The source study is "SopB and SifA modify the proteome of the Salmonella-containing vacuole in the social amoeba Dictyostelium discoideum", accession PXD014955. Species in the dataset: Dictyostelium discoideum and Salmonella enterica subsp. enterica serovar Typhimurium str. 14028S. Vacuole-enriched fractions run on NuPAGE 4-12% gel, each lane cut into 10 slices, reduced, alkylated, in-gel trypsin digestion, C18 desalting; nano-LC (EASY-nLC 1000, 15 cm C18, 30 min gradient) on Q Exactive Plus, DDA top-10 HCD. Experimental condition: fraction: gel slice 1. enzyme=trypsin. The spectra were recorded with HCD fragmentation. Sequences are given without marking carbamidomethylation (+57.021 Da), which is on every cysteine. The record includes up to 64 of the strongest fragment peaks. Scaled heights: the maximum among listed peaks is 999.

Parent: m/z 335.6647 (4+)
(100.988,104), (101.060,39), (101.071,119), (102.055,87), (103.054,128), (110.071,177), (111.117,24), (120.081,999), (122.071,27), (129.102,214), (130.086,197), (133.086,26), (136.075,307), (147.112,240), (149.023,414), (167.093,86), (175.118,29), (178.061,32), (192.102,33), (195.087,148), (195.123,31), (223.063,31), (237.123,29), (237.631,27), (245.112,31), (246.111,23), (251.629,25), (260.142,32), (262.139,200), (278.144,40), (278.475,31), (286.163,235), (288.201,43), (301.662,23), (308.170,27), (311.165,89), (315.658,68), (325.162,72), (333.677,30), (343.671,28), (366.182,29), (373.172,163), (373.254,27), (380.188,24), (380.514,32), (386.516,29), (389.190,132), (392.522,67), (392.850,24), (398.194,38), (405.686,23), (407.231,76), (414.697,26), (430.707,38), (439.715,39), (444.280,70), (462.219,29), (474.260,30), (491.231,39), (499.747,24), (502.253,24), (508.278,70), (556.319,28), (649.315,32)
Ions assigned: 147.112 (y1 +K), 262.139 (y2 +D), 462.219 (y4 +AE), 414.697 (y7^2 +HQT), 499.747 (y9^2 +GL), 398.194 (y11^3 +GH), 649.315 (b6), 325.162 (b6^2), 389.190 (b7^2 +Q), 439.715 (b8^2 +T), 129.102 (y1-18), 130.086 (y1-17), 245.112 (y2-17), 373.172 (y3-18), 405.686 (y7-18^2), 491.231 (y9-17^2), 380.188 (b7-18^2), 430.707 (b8-18^2), 167.093 (int(GH-28)), 195.087 (int(GH)), 308.170 (int(HGL)), 101.071 (immonium Q), 102.055 (immonium E), 110.071 (immonium H), 120.081 (immonium F)
Possible sequences:
* FGHGLHQTAEDK [99%]
Theoretical neutral mass: 1338.6317 Da; Protein: Large ribosomal subunit protein uL3 (rpl3, P34113); Residues: 373-384; Observed mass: 1338.630 Da; Order not shown by the fragments: G2-H3, G4-L5, A9-E10